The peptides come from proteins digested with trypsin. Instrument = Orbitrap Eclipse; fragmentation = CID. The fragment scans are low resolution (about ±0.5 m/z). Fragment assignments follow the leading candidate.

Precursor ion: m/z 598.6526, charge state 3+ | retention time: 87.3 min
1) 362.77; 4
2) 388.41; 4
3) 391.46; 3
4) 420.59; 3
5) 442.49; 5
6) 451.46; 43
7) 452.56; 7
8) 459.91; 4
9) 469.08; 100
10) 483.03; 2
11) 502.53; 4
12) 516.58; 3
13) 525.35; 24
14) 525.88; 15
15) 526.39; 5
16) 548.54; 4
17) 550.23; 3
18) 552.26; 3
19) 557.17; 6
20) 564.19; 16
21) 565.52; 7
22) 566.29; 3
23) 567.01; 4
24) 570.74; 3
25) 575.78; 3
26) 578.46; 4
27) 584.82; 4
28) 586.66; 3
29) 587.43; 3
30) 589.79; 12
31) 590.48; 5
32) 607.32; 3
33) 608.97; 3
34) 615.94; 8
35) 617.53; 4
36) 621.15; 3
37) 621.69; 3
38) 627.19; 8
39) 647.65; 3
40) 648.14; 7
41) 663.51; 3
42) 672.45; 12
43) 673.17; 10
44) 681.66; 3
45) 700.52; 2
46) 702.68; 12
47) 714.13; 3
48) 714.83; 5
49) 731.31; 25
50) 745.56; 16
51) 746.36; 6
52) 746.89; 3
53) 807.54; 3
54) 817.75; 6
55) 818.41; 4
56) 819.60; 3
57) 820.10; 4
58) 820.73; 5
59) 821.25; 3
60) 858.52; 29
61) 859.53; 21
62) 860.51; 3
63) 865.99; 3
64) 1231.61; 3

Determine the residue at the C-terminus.
K, lysine.

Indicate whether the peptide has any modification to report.
Yes, the peptide carries carbamidomethylation on C11 and a TMTpro tag on K13.

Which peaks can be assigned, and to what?
451.46 (y1) | 452.56 (y1+i) | 469.08 (y5²⁺) | 525.35 (y6²⁺) | 589.79 (y7²⁺) | 617.53 (b6) | 672.45 (b12²⁺) | 702.68 (y9²⁺) | 731.31 (y10²⁺) | 745.56 (b7) | 858.52 (b8)

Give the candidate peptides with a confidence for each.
{"GYLGPEQLPDC[Carbamidomethyl]LK[TMTpro]": "99%"}